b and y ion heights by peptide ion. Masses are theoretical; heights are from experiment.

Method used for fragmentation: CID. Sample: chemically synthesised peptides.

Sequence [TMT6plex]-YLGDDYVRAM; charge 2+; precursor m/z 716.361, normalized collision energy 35
639.328[999][y5] 793.393[929][b5] 678.366[659][b4] 754.355[559][y6] 606.317[519][b8(2+)] 1039.488[260][y9] 956.456[220][b6] 641.835[210][b9(2+)]
926.404[210][y8] 393.234[180][b1] 1055.525[160][b7] 506.318[110][b2] 377.197[50][y3] 563.339[50][b3] 476.265[30][y4] 869.382[30][y7]
377.681[10][y6(2+)] 463.705[10][y8(2+)] 1211.626[10][b8]

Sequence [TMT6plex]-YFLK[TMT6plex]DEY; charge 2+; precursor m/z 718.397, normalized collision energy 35
627.860[999][b6(2+)] 563.339[959][b5(2+)] 783.409[300][y4] 896.493[240][y5] 1043.561[190][y6] 540.302[120][b2] 505.826[100][b4(2+)] 1010.644[100][b4]
653.386[90][b3] 393.234[80][b1] 426.151[60][y3] 1125.671[60][b5] 392.208[50][y4(2+)] 311.124[40][y2] 448.750[40][y5(2+)] 522.284[40][y6(2+)]

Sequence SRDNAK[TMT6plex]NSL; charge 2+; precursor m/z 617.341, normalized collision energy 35
551.794[999][b8(2+)] 508.278[874][b7(2+)] 359.167[708][b3] 875.515[708][y6] 990.542[624][y7] 573.825[583][y8(2+)] 544.247[416][b5] 690.435[375][y4]
473.210[250][b4] 761.472[250][y5] 451.256[208][b6(2+)] 495.775[208][y7(2+)] 244.140[166][b2] 381.240[125][y5(2+)] 333.177[83][y3]

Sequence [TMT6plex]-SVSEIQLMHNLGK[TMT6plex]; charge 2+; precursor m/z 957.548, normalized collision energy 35
797.483[999][y5] 873.488[819][b6] 986.572[739][b7] 632.345[719][b4] 928.524[679][y6] 660.424[669][y4] 1117.612[599][b8] 745.429[509][b5]
1041.608[400][y7] 433.297[390][y2] 1282.750[310][y9] 1254.671[300][b9] 546.381[260][y3] 1169.666[260][y8] 1368.714[180][b10] 503.303[170][b3]
1481.798[170][b11] 799.450[150][y12(2+)] 416.271[140][b2] 1498.825[140][y11] 376.276[130][y1] 684.861[100][b10(2+)] 1538.820[100][b12] 317.202[90][b1]
1411.793[90][y10] 741.403[60][b11(2+)] 1597.893[50][y12] 641.879[40][y9(2+)] 749.916[40][y11(2+)] 769.914[40][b12(2+)] 627.839[30][b9(2+)] 521.307[20][y7(2+)]
464.765[10][y6(2+)] 585.337[10][y8(2+)]

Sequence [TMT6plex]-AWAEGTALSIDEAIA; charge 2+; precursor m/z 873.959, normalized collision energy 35
1029.557[999][b8] 831.446[454][y8] 631.330[363][y6] 845.435[363][b6] 1229.673[363][b10] 687.366[272][b4] 718.362[272][y7] 916.473[272][b7]
1116.589[272][b9] 558.324[182][b3] 744.388[182][b5] 1060.552[182][y11] 1189.595[91][y12] 1544.779[91][b13]